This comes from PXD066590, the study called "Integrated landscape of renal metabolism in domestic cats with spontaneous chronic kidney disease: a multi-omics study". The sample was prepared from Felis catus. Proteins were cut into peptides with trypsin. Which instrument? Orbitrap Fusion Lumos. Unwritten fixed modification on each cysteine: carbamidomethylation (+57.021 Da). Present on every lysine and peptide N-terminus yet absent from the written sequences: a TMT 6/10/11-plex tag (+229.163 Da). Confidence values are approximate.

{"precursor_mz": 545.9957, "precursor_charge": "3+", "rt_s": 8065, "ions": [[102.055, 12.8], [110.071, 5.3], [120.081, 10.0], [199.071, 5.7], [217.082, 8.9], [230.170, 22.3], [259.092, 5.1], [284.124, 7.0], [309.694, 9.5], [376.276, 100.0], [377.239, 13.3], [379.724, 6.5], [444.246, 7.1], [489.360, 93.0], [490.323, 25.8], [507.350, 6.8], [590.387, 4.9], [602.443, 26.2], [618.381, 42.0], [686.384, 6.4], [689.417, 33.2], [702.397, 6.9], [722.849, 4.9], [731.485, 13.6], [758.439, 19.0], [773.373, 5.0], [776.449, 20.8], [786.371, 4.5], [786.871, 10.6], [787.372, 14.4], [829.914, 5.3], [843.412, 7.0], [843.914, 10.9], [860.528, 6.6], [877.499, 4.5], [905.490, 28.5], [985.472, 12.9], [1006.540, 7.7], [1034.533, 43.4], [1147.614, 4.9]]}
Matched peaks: y1 376.276, y2 489.360, b7 1034.533, b3 618.381, b4 689.417, b6 905.490, y3 602.443, b2 490.323, cleaved tag 230.170, b5 776.449, b5-H2O 758.439, y4 731.485, b1 377.239, E immonium 102.055, F immonium 120.081, internal SE 217.082, a7 1006.540, y5 860.528, internal SE-H2O 199.071, internal EE 259.092, b8 1147.614, a3 590.387, a6 877.499
Best hit: FLQASEELLK
Estimated probability: 0.99
Mods: only the fixed ones
Theoretical neutral mass: 1634.9649 Da
Mass error: +0.2 ppm
Intensity explained: 81%
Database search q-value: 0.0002
Organism: Felis catus
Precursor neutral mass: 1634.965 Da